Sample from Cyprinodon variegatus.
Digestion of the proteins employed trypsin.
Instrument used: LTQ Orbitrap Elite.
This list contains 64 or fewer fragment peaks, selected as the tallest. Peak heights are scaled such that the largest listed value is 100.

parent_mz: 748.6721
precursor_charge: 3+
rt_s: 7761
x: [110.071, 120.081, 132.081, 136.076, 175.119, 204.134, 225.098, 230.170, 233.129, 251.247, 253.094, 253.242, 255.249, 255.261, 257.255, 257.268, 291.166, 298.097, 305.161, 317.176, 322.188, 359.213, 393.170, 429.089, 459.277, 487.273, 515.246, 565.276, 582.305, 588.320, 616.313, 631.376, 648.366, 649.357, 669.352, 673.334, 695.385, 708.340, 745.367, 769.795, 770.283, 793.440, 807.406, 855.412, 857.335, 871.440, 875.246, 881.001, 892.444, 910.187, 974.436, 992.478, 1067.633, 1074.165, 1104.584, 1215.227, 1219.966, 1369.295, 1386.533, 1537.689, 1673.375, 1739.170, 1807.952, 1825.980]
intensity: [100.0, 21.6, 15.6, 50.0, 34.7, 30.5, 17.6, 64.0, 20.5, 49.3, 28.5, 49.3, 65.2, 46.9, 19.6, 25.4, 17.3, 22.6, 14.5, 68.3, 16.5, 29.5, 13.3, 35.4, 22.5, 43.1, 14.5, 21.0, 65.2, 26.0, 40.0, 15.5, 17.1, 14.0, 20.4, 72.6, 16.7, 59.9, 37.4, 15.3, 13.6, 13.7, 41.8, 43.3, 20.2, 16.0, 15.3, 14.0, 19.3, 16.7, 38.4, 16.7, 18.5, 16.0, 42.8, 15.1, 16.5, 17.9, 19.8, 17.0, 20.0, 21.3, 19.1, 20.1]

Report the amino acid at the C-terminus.
Arginine, written R.

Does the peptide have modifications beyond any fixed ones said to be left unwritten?
Yes, the following: a TMT 6/10/11-plex tag on the N-terminus and carbamidomethylation on C11.

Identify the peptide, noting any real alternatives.
- [TMT6plex]-EGAEGWDYDHC[Carbamidomethyl]LPYFR (prob. 99%)

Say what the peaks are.
m/z 110.071: immonium H
m/z 120.081: immonium F
m/z 136.076: immonium Y
m/z 175.119: y1+
m/z 230.170: whole tag
m/z 305.161: y2-NH3+
m/z 322.188: y2+
m/z 359.213: b1+
m/z 459.277: a3+
m/z 487.273: b3+
m/z 565.276: y4-NH3+
m/z 582.305: y4+
m/z 588.320: a4+
m/z 616.313: b4+
m/z 673.334: b5+
m/z 695.385: y5+
m/z 855.412: y6+
m/z 974.436: b7+
m/z 992.478: y7+

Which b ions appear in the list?
b1, b3, b4, b5 and b7.

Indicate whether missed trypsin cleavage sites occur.
None present.

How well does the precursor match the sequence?
The theoretical m/z is 748.6721, which gives an error of 0.0 ppm.

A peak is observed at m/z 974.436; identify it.
The ion observed at m/z 974.436 is b7+. It represents the first 7 residues (EGAEGWD), charge 1+.